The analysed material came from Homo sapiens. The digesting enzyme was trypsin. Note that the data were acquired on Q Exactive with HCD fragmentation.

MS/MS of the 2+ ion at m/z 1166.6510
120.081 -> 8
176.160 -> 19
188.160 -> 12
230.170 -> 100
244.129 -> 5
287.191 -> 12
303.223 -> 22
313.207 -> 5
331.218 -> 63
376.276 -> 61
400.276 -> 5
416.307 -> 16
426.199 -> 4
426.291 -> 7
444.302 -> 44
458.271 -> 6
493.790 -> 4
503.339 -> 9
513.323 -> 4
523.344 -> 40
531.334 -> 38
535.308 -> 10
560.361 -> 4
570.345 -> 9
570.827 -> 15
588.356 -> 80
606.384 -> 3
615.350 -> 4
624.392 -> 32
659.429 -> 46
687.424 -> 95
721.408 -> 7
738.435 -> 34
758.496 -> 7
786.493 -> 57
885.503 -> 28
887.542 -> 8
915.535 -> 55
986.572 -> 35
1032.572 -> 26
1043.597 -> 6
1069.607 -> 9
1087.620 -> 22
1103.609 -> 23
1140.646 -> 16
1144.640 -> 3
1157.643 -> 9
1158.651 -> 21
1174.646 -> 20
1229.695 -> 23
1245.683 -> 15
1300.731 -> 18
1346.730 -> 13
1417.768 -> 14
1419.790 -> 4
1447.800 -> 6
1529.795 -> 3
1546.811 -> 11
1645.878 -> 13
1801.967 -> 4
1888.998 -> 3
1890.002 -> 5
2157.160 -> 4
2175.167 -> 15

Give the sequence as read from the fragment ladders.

The neutral mass of the precursor (m/z 1166.6510, 2+) is 2331.287 Da.

Reading the y ions from the C-terminus, with water plus a proton (19.018) as the start:
y1 376.276: +357.258 = K(+229.16)
y2 523.344: +147.068 = F
y3 624.392: +101.048 = T
y4 738.435: +114.043 = N
y5 885.503: +147.068 = F
y6 1032.572: +147.069 = F
y7 1103.609: +71.037 = A
y8 1174.646: +71.037 = A
y9 1245.683: +71.037 = A
y10 1346.730: +101.047 = T
y11 1417.768: +71.038 = A
y12 1546.811: +129.043 = E
y13 1645.878: +99.067 = V
y? 1801.967: +156.089 = a mass that would fit R, or G + V
y? 1888.998: +87.031 = S
From the last y ion up to MH+: 443.30 = a mass that would fit L/I + T, after taking off the terminal +229.16

b series, N-terminal end first, starting from the mass of a proton (1.007):
b1 331.218: +330.211 = T with the terminal +229.16
b2 444.302: +113.084 = L/I
b3 531.334: +87.032 = S
b4 588.356: +57.022 = G
b5 687.424: +99.068 = V
b6 786.493: +99.069 = V
b7 915.535: +129.042 = E
b8 986.572: +71.037 = A
b9 1087.620: +101.048 = T
b10 1158.651: +71.031 = A
b11 1229.695: +71.044 = A
b12 1300.731: +71.036 = A
b13 1447.800: +147.069 = F

The assignment is [TMT6plex]-TLSGVVEATAAAFFNTFK[TMT6plex], and calculation gives its mass as 2331.288 Da. Telling L from I takes more than these masses.

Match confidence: 0.99
Ion assignments: 376.276 y1 | 523.344 y2 | 624.392 y3 | 738.435 y4 | 885.503 y5 | 1032.572 y6 | 1103.609 y7 | 1174.646 y8 | 1245.683 y9 | 1346.730 y10 | 1417.768 y11 | 1546.811 y12 | 1645.878 y13 | 1801.967 y15 | 1888.998 y16 | 331.218 b1 | 444.302 b2 | 531.334 b3 | 588.356 b4 | 687.424 b5 | 786.493 b6 | 915.535 b7 | 986.572 b8 | 1087.620 b9 | 1158.651 b10 | 1229.695 b11 | 1300.731 b12 | 1447.800 b13 | 606.384 y3-H2O | 721.408 y4-NH3 | 1529.795 y12-NH3 | 426.291 b2-H2O | 513.323 b3-H2O | 570.345 b4-H2O | 1069.607 b9-H2O | 1140.646 b10-H2O | 303.223 a1 | 416.307 a2 | 503.339 a3 | 560.361 a4 | 659.429 a5 | 758.496 a6 | 887.542 a7 | 1157.643 precursor-H2O++ | 244.129 internal SGV | 120.081 Imm-F | 230.170 whole tag | 1890.002 y16 isotope